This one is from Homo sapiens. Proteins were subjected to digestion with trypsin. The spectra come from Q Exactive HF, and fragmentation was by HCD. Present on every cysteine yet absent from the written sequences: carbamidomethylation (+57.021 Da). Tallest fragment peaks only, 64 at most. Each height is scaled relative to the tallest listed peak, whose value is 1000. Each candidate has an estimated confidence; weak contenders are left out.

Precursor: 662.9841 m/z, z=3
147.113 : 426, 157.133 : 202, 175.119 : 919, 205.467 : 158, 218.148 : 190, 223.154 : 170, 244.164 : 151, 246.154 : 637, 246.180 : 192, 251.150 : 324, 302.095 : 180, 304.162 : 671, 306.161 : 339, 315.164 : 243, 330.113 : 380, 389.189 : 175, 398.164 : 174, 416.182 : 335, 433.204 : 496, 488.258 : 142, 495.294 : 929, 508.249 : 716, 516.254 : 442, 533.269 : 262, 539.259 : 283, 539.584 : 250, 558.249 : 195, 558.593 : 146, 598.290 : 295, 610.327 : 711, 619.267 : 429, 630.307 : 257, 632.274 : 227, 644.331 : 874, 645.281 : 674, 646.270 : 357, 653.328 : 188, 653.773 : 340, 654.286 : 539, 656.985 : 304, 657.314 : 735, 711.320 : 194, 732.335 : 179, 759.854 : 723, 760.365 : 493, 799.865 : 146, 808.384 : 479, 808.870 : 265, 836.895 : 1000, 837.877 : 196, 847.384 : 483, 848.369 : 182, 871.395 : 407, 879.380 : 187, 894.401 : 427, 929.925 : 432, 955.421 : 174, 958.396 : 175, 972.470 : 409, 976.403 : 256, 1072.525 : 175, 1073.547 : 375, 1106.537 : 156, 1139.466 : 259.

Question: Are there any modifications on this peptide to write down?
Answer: No, none.

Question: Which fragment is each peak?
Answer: 175.119 (y1), 246.154 (y2), 533.269 (y5), 508.249 (y10++), 711.320 (y14++), 759.854 (y15++), 808.384 (y16++), 836.895 (y17++), 894.401 (y18++), 929.925 (y19++), 315.164 (b3), 972.470 (b10), 871.395 (b18++), 799.865 (y16-NH3++), 955.421 (b10-NH3), 656.985 (p-H2O+++), 657.314 (p-NH3+++)

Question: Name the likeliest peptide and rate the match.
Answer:
1. KADGPPGPHDGGDRPSAEAR: 99%

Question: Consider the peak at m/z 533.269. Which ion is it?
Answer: What appears at m/z 533.269 is y5, namely the last 5 residues (SAEAR), charge 1+.

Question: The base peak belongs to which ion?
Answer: The peak at m/z 836.895 is assigned to y17++, which represents the last 17 residues (GPPGPHDGGDRPSAEAR), charge 2+.

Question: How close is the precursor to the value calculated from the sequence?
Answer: Theoretical m/z 662.9841; mass error +0.1 ppm.